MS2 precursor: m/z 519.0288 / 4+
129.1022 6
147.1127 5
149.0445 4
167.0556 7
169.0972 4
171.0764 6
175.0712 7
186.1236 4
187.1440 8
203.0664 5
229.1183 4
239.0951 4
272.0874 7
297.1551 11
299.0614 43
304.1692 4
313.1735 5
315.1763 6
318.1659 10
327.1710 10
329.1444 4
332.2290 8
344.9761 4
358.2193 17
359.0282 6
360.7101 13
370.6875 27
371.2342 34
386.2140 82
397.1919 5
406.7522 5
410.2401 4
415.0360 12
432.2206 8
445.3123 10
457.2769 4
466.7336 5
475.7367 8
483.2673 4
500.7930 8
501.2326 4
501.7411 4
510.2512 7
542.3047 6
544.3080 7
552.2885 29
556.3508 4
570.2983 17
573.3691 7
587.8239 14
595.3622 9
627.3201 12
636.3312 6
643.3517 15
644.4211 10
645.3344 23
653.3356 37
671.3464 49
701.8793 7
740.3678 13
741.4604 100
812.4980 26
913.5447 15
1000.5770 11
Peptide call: RSAAPSTLDSSSTAPAQLGKK
Match confidence: 99%
Modified residues: none | Molecular formula: C86H149N27O32 | Precursor mass error: -0.0 ppm | Explained intensity: 71% | Protein: Signal recognition particle receptor subunit beta (SRPRB, Q9Y5M8) | Protein positions: 208-228 | Organism: Homo sapiens | Measured neutral mass: 2072.086 Da
Annotated peaks:
129.1022 6 y1-H2O
147.1127 5 y1
149.0445 4 n/a
167.0556 7 n/a
169.0972 4 int AP
171.0764 6 n/a
175.0712 7 int SS
186.1236 4 int GK
187.1440 8 n/a
203.0664 5 int DS
229.1183 4 int LD
239.0951 4 n/a
272.0874 7 n/a
297.1551 11 int PAQ
299.0614 43 n/a
304.1692 4 n/a
313.1735 5 n/a
315.1763 6 b3
318.1659 10 n/a
327.1710 10 b7-H2O 2+
329.1444 4 n/a
332.2290 8 y3
344.9761 4 n/a
358.2193 17 a4
359.0282 6 n/a
360.7101 13 n/a
370.6875 27 n/a
371.2342 34 y7 2+
386.2140 82 b4
397.1919 5 n/a
406.7522 5 y8 2+
410.2401 4 int PAQL
415.0360 12 n/a
432.2206 8 n/a
445.3123 10 y4
457.2769 4 y9 2+
466.7336 5 n/a
475.7367 8 n/a
483.2673 4 b5
500.7930 8 y10 2+
501.2326 4 n/a
501.7411 4 n/a
510.2512 7 n/a
542.3047 6 a6
544.3080 7 y11 2+
552.2885 29 b6-H2O
556.3508 4 n/a
570.2983 17 b6
573.3691 7 y5
587.8239 14 y12 2+
595.3622 9 n/a
627.3201 12 n/a
636.3312 6 y13-H2O 2+
643.3517 15 a7
644.4211 10 n/a
645.3344 23 y13 2+
653.3356 37 b7-H2O
671.3464 49 b7
701.8793 7 y14 2+
740.3678 13 n/a
741.4604 100 y7
812.4980 26 y8
913.5447 15 y9
1000.5770 11 y10

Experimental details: organism=Homo sapiens. Fragment ions were generated by HCD.